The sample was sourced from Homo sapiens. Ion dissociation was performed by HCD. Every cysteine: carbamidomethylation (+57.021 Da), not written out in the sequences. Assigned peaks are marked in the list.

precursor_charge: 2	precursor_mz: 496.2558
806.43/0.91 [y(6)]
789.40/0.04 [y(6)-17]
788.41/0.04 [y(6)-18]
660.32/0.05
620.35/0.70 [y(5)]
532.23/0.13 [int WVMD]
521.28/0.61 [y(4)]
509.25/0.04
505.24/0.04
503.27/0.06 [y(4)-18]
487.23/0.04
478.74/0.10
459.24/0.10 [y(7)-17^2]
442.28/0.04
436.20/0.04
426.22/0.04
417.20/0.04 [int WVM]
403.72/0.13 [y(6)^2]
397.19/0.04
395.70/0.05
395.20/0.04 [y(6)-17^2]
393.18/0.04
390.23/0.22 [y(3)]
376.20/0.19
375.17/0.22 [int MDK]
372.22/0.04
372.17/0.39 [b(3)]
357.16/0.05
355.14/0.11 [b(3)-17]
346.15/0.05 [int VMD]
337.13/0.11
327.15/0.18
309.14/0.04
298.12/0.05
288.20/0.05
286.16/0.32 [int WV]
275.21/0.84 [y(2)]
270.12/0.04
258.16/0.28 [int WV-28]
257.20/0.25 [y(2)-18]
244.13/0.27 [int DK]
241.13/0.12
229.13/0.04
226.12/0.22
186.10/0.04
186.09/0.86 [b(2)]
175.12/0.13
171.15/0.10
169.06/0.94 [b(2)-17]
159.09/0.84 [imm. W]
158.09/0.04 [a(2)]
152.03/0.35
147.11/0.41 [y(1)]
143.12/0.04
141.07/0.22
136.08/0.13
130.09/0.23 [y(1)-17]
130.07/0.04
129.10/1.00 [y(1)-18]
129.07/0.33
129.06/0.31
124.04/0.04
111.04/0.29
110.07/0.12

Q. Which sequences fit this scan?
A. GQWVMDKK
P(correct): 99%

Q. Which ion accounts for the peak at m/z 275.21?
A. Assignment for m/z 275.21: y(2), i.e. the last 2 residues (KK), charge 1+.